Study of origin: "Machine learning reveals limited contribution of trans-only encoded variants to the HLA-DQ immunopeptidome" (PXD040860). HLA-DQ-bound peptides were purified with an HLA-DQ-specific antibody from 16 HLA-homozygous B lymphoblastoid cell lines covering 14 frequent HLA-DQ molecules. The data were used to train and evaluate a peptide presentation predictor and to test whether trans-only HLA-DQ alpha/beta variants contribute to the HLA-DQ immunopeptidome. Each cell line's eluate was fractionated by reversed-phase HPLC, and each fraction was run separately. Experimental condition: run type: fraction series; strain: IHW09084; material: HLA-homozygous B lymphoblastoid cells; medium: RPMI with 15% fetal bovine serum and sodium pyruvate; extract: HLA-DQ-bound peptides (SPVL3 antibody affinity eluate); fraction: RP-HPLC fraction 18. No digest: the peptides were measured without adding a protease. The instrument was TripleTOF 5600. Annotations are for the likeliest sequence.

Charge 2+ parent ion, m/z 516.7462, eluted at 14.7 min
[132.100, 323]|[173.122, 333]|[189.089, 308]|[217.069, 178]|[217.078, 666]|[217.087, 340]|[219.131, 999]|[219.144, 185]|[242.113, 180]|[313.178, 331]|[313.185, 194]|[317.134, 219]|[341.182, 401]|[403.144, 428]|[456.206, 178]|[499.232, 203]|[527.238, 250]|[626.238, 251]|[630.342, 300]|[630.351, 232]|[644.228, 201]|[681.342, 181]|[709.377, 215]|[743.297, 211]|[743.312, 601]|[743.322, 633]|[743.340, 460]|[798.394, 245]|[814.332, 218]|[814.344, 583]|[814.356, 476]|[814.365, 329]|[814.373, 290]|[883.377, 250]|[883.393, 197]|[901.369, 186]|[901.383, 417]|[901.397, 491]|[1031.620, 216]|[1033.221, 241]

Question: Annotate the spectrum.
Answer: y1+ = 132.100 | a2+ = 189.089 | b2+ = 217.078 | y2+ = 219.131 | PSG internal = 242.113 | PSGV internal = 341.182 | b4+ = 403.144 | b7-H2O+ = 626.238 | y7+ = 630.342 | b8+ = 743.322 | y9-H2O+ = 798.394 | b9+ = 814.356 | b10-H2O+ = 883.377 | b10+ = 901.383

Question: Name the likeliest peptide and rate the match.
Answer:
* SEADPSGVASI [almost certain]

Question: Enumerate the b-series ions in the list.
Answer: b2, b4, b8, b9 and b10.

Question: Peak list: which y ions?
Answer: y1, y2 and y7.